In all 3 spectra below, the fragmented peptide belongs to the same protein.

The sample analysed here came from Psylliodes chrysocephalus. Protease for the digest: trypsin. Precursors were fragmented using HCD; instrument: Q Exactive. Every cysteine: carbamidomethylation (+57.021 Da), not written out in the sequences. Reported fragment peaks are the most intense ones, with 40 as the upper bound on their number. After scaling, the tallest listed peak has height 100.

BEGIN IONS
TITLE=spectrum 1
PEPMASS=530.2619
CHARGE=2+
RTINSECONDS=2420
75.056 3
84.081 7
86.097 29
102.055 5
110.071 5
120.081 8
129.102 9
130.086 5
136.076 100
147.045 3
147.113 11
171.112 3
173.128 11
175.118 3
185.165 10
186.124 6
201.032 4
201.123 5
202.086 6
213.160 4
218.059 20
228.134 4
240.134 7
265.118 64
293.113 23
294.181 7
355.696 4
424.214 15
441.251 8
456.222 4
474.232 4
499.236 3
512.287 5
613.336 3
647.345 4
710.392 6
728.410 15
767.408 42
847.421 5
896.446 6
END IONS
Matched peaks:
mz,ion
84.081,imm K-NH3
102.055,imm E
120.081,imm F
129.102,y1-H2O
130.086,y1-NH3
136.076,imm Y
147.113,y1
265.118,a2
293.113,b2
294.181,y2
355.696,y6^2
441.251,y3
512.287,y4
613.336,y5
710.392,y6
767.408,y7
896.446,y8
Putative peptide: YEGPTAFFK [secure]

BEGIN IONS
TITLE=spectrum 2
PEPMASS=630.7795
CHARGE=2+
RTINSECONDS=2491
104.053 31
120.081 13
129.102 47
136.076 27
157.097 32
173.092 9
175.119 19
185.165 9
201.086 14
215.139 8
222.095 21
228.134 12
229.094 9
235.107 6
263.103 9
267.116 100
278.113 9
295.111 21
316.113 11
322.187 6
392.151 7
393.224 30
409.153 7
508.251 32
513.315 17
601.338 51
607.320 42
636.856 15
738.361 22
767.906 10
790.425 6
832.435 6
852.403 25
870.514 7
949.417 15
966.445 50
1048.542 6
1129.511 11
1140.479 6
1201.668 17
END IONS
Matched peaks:
mz,ion
104.053,imm M
120.081,imm F
136.076,imm Y
175.119,y1
229.094,int. NN
267.116,a2
278.113,int. YN
295.111,b2
322.187,y2
393.224,y3
409.153,b3
508.251,y4
607.320,y5
738.361,y6
852.403,y7
949.417,y8-NH3
966.445,y8
1129.511,y9
Putative peptide: MYNNMVDAFR [secure]

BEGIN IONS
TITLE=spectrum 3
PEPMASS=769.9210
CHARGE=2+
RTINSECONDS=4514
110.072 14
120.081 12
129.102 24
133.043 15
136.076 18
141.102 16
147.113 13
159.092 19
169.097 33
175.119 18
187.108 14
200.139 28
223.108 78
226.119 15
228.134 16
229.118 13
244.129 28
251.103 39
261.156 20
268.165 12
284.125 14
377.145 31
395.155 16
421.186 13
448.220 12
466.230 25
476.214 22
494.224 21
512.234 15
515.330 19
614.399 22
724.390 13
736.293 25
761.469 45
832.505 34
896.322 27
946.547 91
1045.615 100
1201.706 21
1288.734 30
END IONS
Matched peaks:
mz,ion
120.081,imm F
136.076,imm Y
175.119,y1
200.139,int. NI-CO
223.108,a2
226.119,int. SGV-H2O
228.134,int. NI
244.129,int. SGV
251.103,b2
377.145,b4-H2O
395.155,b4
466.230,a5
476.214,b5-H2O
494.224,b5
515.330,y4
614.399,y5
761.469,y6
832.505,y7
946.547,y8
1045.615,y9
1201.706,y11
1288.734,y12
Putative peptide: SYSGVVNAFVNILR [secure]

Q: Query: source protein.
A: Mitochondrial glutamate carrier 2 (PSYICH_LOCUS8794, A0A9P0GGW2).

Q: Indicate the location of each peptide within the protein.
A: MYNNMVDAFR (50-59), SYSGVVNAFVNILR (254-267), YEGPTAFFK (268-276).

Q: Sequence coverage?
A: In residues: 33 of 310, or 11%.